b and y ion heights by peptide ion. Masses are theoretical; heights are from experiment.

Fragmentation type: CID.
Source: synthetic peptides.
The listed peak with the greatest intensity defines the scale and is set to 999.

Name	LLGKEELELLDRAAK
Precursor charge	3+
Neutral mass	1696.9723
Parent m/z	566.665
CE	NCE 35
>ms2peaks
223.148	44 y4 2+
227.175	55 b2
284.197	11 b3
337.203	22 y6 2+
393.745	88 y7 2+
445.288	99 y4
456.755	22 b8 2+
458.267	22 y8 2+
513.297	33 b9 2+
514.809	44 y9 2+
541.334	22 b5
560.315	22 y5
579.330	22 y10 2+
627.353	44 b11 2+
643.851	99 y11 2+
670.377	33 b6
673.399	121 y6
705.404	33 b12 2+
707.899	99 y12 2+
736.409	999 y13 2+
740.922	33 b13 2+
776.441	165 b14 2+
783.461	44 b7
786.483	77 y7
792.951	154 y14 2+
912.504	88 b8
915.526	22 y8
1025.588	33 b9
1028.610	22 y9
1253.699	22 b11

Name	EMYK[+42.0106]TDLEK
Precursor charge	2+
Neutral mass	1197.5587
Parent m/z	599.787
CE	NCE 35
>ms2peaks
261.090	50 b2
276.155	110 y2
388.213	70 y6 2+
389.239	170 y3
405.671	130 b6 2+
424.154	50 b3
469.745	999 y7 2+
504.266	519 y4
535.265	30 y8 2+
605.314	989 y5
695.307	20 b5
775.420	370 y6
810.334	20 b6
923.418	20 b7
938.483	330 y7
1052.460	60 b8
1069.523	20 y8

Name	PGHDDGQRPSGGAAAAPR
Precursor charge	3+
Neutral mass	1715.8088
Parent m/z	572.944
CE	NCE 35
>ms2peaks
175.119	20 y1
272.172	30 y2
292.140	40 b3
343.209	60 y3
354.141	10 b7 2+
407.167	90 b4
414.246	110 y4
427.728	619 y10 2+
432.191	529 b8 2+
480.718	40 b9 2+
485.283	180 y5
505.778	30 y11 2+
522.194	999 b5
524.234	260 b10 2+
552.745	170 b11 2+
556.320	220 y6
581.255	50 b12 2+
598.318	290 y13 2+
613.342	90 y7
616.774	220 b13 2+
652.292	190 b14 2+
655.832	380 y14 2+
670.363	210 y8
687.811	150 b15 2+
707.274	40 b7
713.345	410 y15 2+
723.329	120 b16 2+
757.395	110 y9
771.856	100 b17 2+
781.875	150 y16 2+
810.385	130 y17 2+
854.448	250 y10
863.375	430 b8

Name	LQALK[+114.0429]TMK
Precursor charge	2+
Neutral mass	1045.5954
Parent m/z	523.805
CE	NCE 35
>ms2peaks
242.150	300 b2
278.153	20 y2
313.187	150 b3
379.201	120 y3
385.232	10 b6 2+
403.234	20 y6 2+
426.271	30 b4
450.752	80 b7 2+
467.263	220 y7 2+
621.339	160 y4
668.409	70 b5
734.423	180 y5
769.457	30 b6
805.460	999 y6
900.497	90 b7
933.519	20 y7

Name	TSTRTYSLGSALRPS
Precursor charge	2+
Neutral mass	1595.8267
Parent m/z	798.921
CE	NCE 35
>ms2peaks
359.204	40 y3
399.193	20 b7 2+
400.735	20 y8 2+
446.236	70 b4
455.735	20 b8 2+
472.288	30 y4
484.246	10 b9 2+
527.762	40 b10 2+
543.325	70 y5
547.283	40 b5
563.280	20 b11 2+
619.822	40 b12 2+
630.357	50 y6
654.357	80 y12 2+
687.378	230 y7
697.873	999 b13 2+
704.881	70 y13 2+
710.347	80 b6
746.399	220 b14 2+
748.397	50 y14 2+
887.495	160 y9
910.463	70 b8
967.484	60 b9
1050.558	160 y10
1054.516	40 b10
1125.553	110 b11
1151.605	240 y11
1238.638	100 b12